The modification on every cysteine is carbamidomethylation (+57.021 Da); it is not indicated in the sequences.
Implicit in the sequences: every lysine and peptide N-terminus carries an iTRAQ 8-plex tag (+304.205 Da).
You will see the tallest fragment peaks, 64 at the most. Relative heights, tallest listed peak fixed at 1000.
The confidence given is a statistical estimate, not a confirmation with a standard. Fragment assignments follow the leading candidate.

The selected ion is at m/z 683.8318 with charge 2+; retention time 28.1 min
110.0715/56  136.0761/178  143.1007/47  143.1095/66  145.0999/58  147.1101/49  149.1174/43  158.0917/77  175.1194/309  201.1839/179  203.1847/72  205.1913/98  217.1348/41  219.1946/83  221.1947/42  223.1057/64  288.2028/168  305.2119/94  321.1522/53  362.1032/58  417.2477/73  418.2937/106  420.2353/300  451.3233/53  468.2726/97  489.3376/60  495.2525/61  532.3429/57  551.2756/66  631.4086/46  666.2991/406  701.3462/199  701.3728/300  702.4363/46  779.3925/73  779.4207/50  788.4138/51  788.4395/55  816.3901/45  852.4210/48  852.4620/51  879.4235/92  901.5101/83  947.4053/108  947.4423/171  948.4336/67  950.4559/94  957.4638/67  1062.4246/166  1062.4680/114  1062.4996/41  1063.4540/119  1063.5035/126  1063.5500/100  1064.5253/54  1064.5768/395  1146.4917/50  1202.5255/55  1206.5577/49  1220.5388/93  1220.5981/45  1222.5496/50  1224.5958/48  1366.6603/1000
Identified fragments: 136.0761 = immonium Y; 158.0917 = y1-17; 175.1194 = y1; 305.2119 = whole tag; 321.1522 = y2-17; 420.2353 = b1; 551.2756 = b2; 666.2991 = b3; 701.3728 = y5; 779.3925 = b4; 816.3901 = y6; 947.4423 = y7; 1366.6603 = parent
Ranking:
#1 DMDLYSYR: very high
PTMs: only the fixed ones
Molecular formula: C53[13C]7H91N14[15N]O19S
Calculated monoisotopic mass: 1365.6542 Da
Bonds covered: 5 of 7
From protein: methylmalonate-semialdehyde dehydrogenase (CoA acylating) (ALDH6A1, A0ABI8AAA9)
Species: Felis catus
Observed mass: 1365.649 Da
Residues whose order the peaks leave open: Y5-Y7

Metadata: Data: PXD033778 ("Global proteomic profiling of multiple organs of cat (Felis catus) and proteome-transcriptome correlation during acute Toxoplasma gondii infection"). The sample under study is from Felis catus. The digest was prepared with trypsin. What were the spectra measured on? TripleTOF 5600.